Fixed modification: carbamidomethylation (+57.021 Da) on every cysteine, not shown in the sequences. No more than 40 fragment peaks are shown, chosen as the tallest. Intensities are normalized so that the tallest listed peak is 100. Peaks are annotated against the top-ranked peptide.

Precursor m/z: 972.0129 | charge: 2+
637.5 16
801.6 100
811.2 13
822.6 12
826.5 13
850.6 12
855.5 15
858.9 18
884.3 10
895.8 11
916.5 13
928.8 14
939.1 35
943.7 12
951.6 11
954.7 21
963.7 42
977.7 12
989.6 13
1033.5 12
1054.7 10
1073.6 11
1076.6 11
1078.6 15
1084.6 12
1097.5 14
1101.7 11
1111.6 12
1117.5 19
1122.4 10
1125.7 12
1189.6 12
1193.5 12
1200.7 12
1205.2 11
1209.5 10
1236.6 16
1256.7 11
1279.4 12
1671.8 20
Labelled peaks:
637.5 → y12^2
801.6 → y15^2
826.5 → b7
954.7 → b8
989.6 → y10
1084.6 → b9-NH3
1101.7 → b9
1117.5 → y11
1256.7 → y12-NH3
1671.8 → b16
Potential peptides: {"LLDAQERQFSAVGAANPR": "90%"}
Formula: C83H135N27O27; Calculated mass: 1942.0021 Da; Mass error: +4.7 ppm; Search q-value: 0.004; Protein: Ras/Rap GTPase-activating protein SynGAP isoform X7 (SYNGAP1, A0ABM5FCW4); Observed mass: 1942.011 Da

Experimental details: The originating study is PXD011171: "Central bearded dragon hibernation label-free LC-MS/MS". The sample was prepared from Pogona vitticeps. Protease for the digest: trypsin. Measurements were performed with Orbitrap Fusion Lumos as the instrument. The fragment scans are low resolution (about ±0.5 m/z).